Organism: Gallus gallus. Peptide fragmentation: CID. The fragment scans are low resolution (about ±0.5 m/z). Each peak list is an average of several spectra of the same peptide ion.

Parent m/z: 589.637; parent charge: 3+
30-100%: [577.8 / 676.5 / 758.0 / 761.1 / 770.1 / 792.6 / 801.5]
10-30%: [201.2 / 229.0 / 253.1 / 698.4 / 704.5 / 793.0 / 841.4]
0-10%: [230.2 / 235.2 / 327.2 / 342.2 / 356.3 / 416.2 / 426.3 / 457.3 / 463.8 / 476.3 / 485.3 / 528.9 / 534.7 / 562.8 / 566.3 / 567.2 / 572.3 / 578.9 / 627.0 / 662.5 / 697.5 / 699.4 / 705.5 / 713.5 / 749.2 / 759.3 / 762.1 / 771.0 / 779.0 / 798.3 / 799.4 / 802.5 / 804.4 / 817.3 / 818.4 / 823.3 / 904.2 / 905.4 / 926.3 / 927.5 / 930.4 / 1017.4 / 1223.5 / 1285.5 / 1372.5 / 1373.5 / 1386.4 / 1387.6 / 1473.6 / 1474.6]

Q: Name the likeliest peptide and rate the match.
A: DILNQITKPNDVYSF (confident, 99%)

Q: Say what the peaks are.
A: a2 at 201.2; b2 at 229.0; y2-18 at 235.2; y2 at 253.1; b3 at 342.2; y3 at 416.2; b8^2 at 463.8; y8^2 at 485.3; b5-18 at 566.3; b11^2 at 627.0; b12^2 at 676.5; b6 at 697.5; y12-18^2 at 704.5; y12^2 at 713.5; b13^2 at 758.0; y13-18^2 at 761.1; y13^2 at 770.1; b14-18^2 at 792.6; b7 at 798.3; b7 isotope at 799.4; b14^2 at 801.5; y7-18 at 823.3; y7 at 841.4; b8 at 926.3

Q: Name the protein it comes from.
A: Ovalbumin (SERPINB14, P01012), residues 86 to 100.

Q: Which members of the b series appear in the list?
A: b2, b3, b6, b7, b8, b11, b12, b13 and b14.

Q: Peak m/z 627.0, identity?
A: The signal at m/z 627.0 corresponds to b11^2, namely the first 11 residues (DILNQITKPND), charge 2+.